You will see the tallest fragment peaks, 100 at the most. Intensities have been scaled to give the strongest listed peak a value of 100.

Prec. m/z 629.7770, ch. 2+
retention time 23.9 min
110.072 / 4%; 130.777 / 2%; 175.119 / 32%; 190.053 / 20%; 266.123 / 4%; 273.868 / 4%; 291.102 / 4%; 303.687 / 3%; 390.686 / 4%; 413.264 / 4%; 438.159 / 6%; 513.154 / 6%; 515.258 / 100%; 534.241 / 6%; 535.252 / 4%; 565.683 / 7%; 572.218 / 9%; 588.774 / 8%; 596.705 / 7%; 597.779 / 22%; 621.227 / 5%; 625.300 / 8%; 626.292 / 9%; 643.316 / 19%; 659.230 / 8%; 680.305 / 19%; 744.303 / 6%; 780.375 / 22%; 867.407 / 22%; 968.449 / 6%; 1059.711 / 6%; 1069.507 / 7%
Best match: [+42.0106]-M[+15.9949]TTSHQPQDR
Estimated probability: 99%
Close rivals: none
PTMs: acetylation on the N-terminus and oxidation on M1
Error: -1.1 ppm
Matched intensity: 79%
Bonds covered: 7 of 9
Protein match: Equilibrative nucleoside transporter 1 (SLC29A1, Q99808)
Residues: 1-10
Organism: Homo sapiens
Measured neutral mass: 1257.539 Da
Residues the ladder does not order: P7-D9
Annotated peaks:
110.072,imm. H
175.119,y1+
190.053,b1+
266.123,internal HQ
291.102,b2+
390.686,y6++
515.258,y4+
535.252,y9++
597.779,p-CH4SO++
625.300,y5-H2O+
626.292,y5-NH3+
643.316,y5+
680.305,b6-CH4SO+
744.303,b6+
780.375,y6+
867.407,y7+
968.449,y8+
1069.507,y9+

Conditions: The origin of the sample is Homo sapiens. Cleaved with trypsin. Fragmented using HCD.